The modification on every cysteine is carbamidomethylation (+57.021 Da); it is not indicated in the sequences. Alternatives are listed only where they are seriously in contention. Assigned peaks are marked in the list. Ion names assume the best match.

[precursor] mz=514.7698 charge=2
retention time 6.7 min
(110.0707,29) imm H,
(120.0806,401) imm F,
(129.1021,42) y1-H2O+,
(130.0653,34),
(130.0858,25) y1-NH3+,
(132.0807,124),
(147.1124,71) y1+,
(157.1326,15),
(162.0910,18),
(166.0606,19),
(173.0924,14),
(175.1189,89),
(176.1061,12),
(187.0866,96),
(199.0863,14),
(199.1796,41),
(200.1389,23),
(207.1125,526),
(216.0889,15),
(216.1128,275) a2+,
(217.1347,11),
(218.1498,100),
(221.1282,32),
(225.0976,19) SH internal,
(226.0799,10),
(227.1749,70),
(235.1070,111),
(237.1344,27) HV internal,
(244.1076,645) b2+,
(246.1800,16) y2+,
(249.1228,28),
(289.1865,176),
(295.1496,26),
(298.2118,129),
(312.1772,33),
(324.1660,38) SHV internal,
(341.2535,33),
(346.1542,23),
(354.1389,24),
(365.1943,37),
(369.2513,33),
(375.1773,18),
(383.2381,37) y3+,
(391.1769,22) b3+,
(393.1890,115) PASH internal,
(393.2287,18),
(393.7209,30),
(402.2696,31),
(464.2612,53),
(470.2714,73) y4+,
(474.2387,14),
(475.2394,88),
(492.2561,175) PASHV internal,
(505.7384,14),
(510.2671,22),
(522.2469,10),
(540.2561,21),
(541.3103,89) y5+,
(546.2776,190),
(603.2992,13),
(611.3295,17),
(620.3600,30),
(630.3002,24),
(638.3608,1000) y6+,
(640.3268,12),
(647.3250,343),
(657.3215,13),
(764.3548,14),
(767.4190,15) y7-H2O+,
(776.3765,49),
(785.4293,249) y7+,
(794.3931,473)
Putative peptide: GWFPASHVK
Reliability: 0.99
Other candidates: none found
Modifications: none | Calculated mass: 1027.5240 Da | Mass error: +1.1 ppm | Explained intensity: 50% | Bonds covered: 7 of 8 | Measured neutral mass: 1027.525 Da

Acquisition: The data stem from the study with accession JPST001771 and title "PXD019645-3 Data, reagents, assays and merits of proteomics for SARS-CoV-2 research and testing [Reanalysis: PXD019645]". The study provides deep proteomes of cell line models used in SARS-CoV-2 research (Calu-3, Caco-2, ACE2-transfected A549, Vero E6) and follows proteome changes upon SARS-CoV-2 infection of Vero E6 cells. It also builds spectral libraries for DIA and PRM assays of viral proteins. The sample: material: cells. For digestion, trypsin was used. Which instrument? Orbitrap Fusion Lumos.